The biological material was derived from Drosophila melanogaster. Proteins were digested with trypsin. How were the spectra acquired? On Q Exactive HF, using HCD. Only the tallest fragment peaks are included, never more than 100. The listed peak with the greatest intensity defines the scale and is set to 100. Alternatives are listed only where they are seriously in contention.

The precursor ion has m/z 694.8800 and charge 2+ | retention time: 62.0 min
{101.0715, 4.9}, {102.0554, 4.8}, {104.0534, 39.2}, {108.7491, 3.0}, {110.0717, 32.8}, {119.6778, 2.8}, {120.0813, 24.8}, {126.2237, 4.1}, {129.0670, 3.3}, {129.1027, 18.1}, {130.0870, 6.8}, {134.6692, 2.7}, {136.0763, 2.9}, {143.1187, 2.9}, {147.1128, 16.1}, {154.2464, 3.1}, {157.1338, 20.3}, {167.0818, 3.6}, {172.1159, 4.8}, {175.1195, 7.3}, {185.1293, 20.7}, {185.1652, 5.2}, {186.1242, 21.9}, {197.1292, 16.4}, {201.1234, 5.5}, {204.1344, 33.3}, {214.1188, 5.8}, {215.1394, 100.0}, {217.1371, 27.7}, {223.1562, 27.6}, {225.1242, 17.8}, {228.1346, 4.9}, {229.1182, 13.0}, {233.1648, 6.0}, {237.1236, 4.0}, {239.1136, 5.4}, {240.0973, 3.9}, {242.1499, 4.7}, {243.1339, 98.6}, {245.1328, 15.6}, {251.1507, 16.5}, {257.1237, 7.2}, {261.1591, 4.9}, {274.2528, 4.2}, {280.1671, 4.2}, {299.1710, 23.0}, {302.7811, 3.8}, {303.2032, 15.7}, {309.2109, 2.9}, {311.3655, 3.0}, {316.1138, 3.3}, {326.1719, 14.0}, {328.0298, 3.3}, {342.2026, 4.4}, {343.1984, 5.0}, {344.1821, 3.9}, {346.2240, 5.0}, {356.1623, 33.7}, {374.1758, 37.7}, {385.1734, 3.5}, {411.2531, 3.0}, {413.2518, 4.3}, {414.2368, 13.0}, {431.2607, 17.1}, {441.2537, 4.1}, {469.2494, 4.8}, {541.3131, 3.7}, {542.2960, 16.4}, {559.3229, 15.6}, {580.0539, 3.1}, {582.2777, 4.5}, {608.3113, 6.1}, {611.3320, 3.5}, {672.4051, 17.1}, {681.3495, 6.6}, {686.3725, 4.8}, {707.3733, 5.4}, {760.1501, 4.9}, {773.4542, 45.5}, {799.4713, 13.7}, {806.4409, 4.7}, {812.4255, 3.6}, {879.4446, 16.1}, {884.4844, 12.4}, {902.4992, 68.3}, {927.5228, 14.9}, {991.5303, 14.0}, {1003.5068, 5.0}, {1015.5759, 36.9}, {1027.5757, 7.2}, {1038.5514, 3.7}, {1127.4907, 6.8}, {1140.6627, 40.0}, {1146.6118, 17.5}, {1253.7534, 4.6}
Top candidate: ELMLETLQQVGK 0.99
Modified residues: none
Elemental formula: C60H105N15O20S
Monoisotopic mass: 1387.7381 Da
Error: +5.3 ppm
Bonds covered: 10 of 11
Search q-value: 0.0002
Protein: Msr-110, isoform C (Msr-110, Q8IQ63)
Species: Drosophila melanogaster
Matched peaks:
m/z 101.0715: immonium Q
m/z 102.0554: a1
m/z 104.0534: immonium M
m/z 129.1027: y1-H2O
m/z 130.0870: y1-NH3
m/z 147.1128: y1
m/z 186.1242: y2-H2O
m/z 204.1344: y2
m/z 215.1394: a2
m/z 217.1371: int(LM-CO)
m/z 225.1242: b2-H2O
m/z 228.1346: int(QV)
m/z 242.1499: int(LQ)
m/z 243.1339: b2
m/z 245.1328: int(LM)
m/z 257.1237: int(QQ)
m/z 303.2032: y3
m/z 326.1719: int(LET-H2O)
m/z 343.1984: int(TLQ)
m/z 344.1821: int(LET)
m/z 356.1623: b3-H2O
m/z 374.1758: b3
m/z 413.2518: y4-H2O
m/z 414.2368: y4-NH3
m/z 431.2607: y4
m/z 469.2494: b4-H2O
m/z 542.2960: y5-NH3
m/z 559.3229: y5
m/z 672.4051: y6
m/z 686.3725: precursor-NH3^2
m/z 773.4542: y7
m/z 812.4255: b7-H2O
m/z 884.4844: y8-H2O
m/z 902.4992: y8
m/z 1015.5759: y9
m/z 1146.6118: y10